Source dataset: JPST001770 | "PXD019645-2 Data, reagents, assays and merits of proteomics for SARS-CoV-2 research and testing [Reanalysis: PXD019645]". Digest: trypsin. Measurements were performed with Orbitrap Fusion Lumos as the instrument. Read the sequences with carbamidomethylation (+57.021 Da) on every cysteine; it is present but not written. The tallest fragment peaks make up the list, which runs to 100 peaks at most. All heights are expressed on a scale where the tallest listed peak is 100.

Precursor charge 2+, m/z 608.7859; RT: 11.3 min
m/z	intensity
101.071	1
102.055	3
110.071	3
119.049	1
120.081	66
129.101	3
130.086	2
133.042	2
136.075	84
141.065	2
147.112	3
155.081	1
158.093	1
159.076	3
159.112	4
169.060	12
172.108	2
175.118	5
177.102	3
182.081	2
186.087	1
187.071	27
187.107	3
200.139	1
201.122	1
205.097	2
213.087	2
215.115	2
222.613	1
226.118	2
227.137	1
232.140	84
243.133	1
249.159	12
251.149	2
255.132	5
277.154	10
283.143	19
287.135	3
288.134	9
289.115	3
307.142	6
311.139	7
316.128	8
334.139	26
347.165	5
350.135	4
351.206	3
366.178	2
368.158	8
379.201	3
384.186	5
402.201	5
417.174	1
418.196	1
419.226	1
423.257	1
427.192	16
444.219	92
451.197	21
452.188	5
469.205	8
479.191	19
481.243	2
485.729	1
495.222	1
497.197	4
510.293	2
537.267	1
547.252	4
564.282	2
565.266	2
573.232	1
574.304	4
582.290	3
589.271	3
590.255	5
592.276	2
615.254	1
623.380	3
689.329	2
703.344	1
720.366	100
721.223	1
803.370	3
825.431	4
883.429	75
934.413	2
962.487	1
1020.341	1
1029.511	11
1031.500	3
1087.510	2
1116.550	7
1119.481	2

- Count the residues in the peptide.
  10 residues.

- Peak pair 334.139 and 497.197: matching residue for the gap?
  Peak-to-peak difference 163.058; matches tyrosine (Y), residue mass 163.063.

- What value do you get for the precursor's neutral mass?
  Neutral mass: 1215.557 Da; formula: (m/z − 1.00728) × 2.

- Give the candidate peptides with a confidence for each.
  EGFYLYPDGR
Confidence: very high, 99%
Close rivals: none close

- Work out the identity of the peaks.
  * 720.366 = y6+
* 444.219 = y4+
* 232.140 = y2+
* 136.075 = immonium Y
* 883.429 = y7+
* 120.081 = immonium F
* 187.071 = b2+
* 334.139 = b3+
* 479.191 = b4-H2O+
* 283.143 = FY-CO internal
* 427.192 = y4-NH3+
* 169.060 = b2-H2O+
* 249.159 = YL-CO internal
* 277.154 = YL internal
* 368.158 = GFY internal
* 469.205 = a4+
* 316.128 = b3-H2O+
* 311.139 = FY internal
* 590.255 = y5-NH3+
* 347.165 = y3+
* 175.118 = y1+
* 497.197 = b4+
* 589.271 = y5-H2O+
* 102.055 = a1+
* 159.076 = a2+
* 177.102 = GF-CO internal
* 1087.510 = y9+
* 205.097 = GF internal
* 592.276 = b5-H2O+
* 213.087 = PD internal
* 215.115 = y2-NH3+
* 481.243 = GFYL internal
* 158.093 = y1-NH3+
* 703.344 = y6-NH3+
* 537.267 = YLYP internal

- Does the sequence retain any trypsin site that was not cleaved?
  None were missed.

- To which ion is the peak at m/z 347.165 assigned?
  Peak at m/z 347.165, assigned y3+: the last 3 residues (DGR), charge 1+.

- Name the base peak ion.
  The ion at m/z 720.366 is y6+, corresponding to the last 6 residues (LYPDGR), charge 1+.